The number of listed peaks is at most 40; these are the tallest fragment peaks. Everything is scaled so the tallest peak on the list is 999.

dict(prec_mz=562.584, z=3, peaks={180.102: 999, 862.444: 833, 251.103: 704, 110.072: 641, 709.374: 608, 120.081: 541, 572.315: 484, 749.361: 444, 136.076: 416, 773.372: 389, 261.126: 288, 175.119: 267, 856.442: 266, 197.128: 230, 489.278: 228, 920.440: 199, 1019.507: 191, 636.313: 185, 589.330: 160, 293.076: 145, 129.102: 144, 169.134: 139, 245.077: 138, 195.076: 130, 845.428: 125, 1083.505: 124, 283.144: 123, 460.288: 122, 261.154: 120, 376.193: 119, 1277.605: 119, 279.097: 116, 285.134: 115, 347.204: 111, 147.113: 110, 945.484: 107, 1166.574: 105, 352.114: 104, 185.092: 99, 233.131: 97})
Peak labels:
175.12	y1
376.19	y3
489.28	y4
636.31	y5
773.37	y6
920.44	y7
1083.51	y8
572.32	y5-CH4SO
709.37	y6-CH4SO
856.44	y7-CH4SO
1019.51	y8-CH4SO
1166.57	y9-CH4SO
195.08	b2-NH3
110.07	Imm-H
120.08	Imm-F
136.08	Imm-Y
Top hit: NPDEFYFHM[Oxidation]INSR
Conf.: 0.99
Formula: C75H104N20O23S; Calculated mass: 1684.7304 Da; Share of listed intensity explained: 46%; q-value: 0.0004; Neutral mass: 1684.730 Da

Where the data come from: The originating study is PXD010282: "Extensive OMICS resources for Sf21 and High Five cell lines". The study's record names Spodoptera frugiperda and Trichoplusia ni. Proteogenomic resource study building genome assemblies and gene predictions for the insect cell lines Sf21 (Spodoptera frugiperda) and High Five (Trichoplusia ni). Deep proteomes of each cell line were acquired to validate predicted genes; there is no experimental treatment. The sample: strain: Sf21; material: cells; extract: tryptic peptides, high pH reversed-phase prefractionated; method: MaxQuant Andromeda peak list, HCD FTMS. The peptides result from digestion with trypsin. Fragment m/z values are singly charged equivalents where a charge could be assigned, and as recorded otherwise.